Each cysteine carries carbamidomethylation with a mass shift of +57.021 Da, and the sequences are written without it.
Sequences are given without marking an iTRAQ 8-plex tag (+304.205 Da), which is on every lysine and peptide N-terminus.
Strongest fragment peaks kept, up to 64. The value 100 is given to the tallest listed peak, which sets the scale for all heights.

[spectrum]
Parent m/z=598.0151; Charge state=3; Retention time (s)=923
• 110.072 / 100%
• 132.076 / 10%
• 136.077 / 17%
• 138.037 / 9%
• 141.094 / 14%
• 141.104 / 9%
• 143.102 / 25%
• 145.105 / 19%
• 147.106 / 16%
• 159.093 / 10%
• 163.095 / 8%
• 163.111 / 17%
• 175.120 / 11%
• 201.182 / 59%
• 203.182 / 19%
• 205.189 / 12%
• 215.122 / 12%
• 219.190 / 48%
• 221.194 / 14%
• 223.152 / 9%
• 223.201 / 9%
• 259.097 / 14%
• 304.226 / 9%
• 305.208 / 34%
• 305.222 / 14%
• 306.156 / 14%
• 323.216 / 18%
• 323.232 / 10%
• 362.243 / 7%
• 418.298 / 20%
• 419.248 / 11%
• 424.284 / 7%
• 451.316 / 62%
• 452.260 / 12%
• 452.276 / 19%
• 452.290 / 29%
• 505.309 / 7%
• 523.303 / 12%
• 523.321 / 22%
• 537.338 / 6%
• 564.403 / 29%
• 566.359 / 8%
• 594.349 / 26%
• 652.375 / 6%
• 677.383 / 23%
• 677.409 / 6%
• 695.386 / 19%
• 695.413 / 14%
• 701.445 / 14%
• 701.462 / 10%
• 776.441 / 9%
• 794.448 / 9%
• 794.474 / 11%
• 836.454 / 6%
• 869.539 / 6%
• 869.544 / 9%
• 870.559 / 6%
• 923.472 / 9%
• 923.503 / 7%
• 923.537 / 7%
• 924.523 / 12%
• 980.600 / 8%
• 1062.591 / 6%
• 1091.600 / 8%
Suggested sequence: FAATVEPAHLK
Confidence in the match: secure
Molecular formula: C69[13C]14H134N20[15N]2O21
Theoretical neutral mass: 1791.0504 Da
Precursor error: -15.0 ppm
Explained intensity: 37%
Residues the ladder does not order: P7-A8
Explained peaks: y1 +K (451.316), y2 +L (564.403), y3 +H (701.462), y5 +PA (869.544), b1 +F (452.276), b2 +A (523.321), b3 +A (594.349), b4 +T (695.413), b5 +V (794.474), b6 +E (923.503), b8 +PA (1091.600), y6-H2O (980.600), b2-H2O (505.309), b4-H2O (677.383), a1 (424.284), a3 (566.359), internal-PAH (306.156), Imm-H (110.072)

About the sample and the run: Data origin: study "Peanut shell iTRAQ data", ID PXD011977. Material from Arachis hypogaea was analysed. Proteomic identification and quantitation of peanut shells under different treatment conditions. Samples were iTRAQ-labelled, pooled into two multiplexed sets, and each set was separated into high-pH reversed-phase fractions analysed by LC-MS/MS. Conditions of this sample: run type: fraction series; material: shell; extract: high-pH reversed-phase peptide fraction; itraq channels: mixed treatment conditions. Enzyme: trypsin. Tandem mass spectra were obtained on TripleTOF 5600.